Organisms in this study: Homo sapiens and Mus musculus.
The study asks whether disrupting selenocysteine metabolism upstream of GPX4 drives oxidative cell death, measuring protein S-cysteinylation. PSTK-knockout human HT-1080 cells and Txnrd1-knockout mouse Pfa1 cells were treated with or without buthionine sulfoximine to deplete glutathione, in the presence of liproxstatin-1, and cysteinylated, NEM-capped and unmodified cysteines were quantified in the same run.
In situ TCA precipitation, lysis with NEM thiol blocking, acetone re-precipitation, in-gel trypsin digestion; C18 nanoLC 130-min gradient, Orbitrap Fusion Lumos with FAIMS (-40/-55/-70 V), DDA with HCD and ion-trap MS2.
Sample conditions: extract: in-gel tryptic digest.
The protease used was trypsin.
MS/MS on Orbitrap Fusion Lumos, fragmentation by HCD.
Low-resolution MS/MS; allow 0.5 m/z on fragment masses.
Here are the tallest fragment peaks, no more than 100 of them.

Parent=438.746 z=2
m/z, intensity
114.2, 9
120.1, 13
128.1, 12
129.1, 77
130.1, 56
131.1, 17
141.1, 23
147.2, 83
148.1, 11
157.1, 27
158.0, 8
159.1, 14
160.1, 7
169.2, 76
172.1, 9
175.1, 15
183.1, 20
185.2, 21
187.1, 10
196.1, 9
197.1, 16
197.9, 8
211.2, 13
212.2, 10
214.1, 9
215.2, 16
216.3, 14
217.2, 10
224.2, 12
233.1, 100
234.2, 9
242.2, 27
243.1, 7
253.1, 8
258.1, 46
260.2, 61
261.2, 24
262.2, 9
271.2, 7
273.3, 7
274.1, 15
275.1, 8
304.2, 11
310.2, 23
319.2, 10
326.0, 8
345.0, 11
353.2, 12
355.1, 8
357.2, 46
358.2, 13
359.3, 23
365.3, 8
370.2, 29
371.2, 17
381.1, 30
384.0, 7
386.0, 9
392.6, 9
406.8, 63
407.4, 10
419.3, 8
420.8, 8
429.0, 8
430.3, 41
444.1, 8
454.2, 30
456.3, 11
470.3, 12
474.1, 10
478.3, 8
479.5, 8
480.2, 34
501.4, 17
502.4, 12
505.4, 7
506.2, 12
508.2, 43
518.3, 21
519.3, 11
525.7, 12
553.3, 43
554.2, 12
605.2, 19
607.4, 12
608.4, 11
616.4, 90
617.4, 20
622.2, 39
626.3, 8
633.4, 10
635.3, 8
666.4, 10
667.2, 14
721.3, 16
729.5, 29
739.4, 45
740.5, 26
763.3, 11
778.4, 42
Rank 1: M[+15.9949]LDAAVIK, probability 90%
PTMs: oxidation on M1; Chemical formula: C38H69N9O12S; Theoretical neutral mass: 875.4786 Da; Intensity explained: 26%; Neutral mass: 875.477 Da
Assigned peaks: 233.1 is a2 | 616.4 is y6 | 147.2 is y1 | 129.1 is y1-H2O | 260.2 is y2 | 729.5 is y7 | 261.2 is b2 | 359.3 is y3 | 518.3 is b5 | 501.4 is y5 | 120.1 is a1 | 365.3 is y7(2+)